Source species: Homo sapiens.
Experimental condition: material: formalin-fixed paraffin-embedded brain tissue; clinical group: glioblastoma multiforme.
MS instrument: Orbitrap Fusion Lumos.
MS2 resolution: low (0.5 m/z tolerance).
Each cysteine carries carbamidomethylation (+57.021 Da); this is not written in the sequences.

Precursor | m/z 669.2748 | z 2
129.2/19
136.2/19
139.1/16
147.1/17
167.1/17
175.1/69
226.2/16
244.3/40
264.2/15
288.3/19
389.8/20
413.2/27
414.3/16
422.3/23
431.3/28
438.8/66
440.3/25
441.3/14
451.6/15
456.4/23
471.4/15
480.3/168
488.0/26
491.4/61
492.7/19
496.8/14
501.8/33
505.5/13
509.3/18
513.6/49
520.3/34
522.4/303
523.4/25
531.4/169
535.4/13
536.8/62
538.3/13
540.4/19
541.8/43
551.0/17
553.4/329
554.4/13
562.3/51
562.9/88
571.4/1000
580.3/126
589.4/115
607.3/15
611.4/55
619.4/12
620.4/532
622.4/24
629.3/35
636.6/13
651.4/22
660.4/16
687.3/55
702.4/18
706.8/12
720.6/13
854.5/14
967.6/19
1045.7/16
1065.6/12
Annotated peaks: 571.4 is y3 +T[Phospho]Y[Phospho]K, 456.4 is a4, 620.4 is prec-H3PO4^2
Candidate peptides:
1) LQELDPAT[Phospho]Y[Phospho]K (0.40)